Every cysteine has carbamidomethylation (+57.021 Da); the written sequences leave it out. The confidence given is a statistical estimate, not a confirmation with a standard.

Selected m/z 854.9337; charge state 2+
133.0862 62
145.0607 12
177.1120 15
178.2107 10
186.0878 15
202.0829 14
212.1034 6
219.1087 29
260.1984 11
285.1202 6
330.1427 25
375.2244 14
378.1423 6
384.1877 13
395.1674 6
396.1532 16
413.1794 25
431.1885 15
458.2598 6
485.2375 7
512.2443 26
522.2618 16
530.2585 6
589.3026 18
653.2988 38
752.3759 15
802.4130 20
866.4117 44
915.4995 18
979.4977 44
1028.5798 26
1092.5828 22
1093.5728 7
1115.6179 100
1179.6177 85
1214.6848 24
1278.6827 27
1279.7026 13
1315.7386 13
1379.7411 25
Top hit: SGGQTVSLLNVMM(ox)DLK
Probability: 95%
Modified residues: oxidation on M13; Formula: C71H125N19O25S2; Observed mass: 1707.853 Da
Marked peaks: [(260.1984, "y2"), (375.2244, "y3"), (522.2618, "y4"), (653.2988, "y5"), (752.3759, "y6"), (866.4117, "y7"), (979.4977, "y8"), (1092.5828, "y9"), (1179.6177, "y10"), (1278.6827, "y11"), (1379.7411, "y12"), (145.0607, "b2"), (202.0829, "b3"), (330.1427, "b4"), (431.1885, "b5"), (530.2585, "b6"), (458.2598, "y4-CH4SO"), (589.3026, "y5-CH4SO"), (915.4995, "y8-CH4SO"), (1028.5798, "y9-CH4SO"), (1115.6179, "y10-CH4SO"), (1214.6848, "y11-CH4SO"), (1315.7386, "y12-CH4SO"), (802.4130, "y15-H2O^2+"), (413.1794, "b5-H2O"), (512.2443, "b6-H2O"), (186.0878, "internal GQ")]

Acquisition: Species in the dataset: Spodoptera frugiperda and Trichoplusia ni. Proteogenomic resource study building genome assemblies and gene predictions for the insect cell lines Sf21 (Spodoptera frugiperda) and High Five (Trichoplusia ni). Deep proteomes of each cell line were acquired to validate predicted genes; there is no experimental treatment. Recorded for this sample: strain: High Five; material: cells; extract: tryptic peptides, high pH reversed-phase prefractionated; method: MaxQuant Andromeda peak list, HCD FTMS. Digest: trypsin. The peak lists were processed by MaxQuant, which moves fragments of known charge to their 1+ m/z.